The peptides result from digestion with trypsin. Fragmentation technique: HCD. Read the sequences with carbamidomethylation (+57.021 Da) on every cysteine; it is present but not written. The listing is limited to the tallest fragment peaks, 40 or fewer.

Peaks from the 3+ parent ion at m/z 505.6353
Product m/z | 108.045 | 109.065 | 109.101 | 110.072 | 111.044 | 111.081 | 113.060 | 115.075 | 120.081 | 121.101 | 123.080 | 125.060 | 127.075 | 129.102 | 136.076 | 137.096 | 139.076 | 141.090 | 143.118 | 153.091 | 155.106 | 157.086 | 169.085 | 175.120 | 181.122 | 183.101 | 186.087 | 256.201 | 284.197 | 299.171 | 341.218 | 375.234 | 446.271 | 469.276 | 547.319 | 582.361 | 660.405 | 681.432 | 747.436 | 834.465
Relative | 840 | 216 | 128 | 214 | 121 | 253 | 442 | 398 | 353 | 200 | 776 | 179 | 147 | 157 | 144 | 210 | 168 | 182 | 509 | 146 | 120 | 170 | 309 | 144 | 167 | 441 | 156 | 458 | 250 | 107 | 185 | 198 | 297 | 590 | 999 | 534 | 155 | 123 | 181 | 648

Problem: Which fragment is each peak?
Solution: 175.120: y1 +R | 375.234: y3 +SL | 446.271: y4 +A | 547.319: y5 +T | 660.405: y6 +I | 747.436: y7 +S | 834.465: y8 +S | 582.361: b5 | 681.432: b6 +V | 129.102: a1

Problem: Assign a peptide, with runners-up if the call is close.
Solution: [Carbamyl]-LVVQVVSSITASLR (99%)

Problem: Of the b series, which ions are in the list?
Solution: b5 and b6.

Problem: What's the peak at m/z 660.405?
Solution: It is y6 at m/z 660.405: the last 6 residues (ITASLR), charge 1+.

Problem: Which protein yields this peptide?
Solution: Tubulin alpha chain-like 3 (TUBAL3, A6NHL2), residues 237 to 250.

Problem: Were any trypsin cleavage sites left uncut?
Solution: Missed cleavages: none.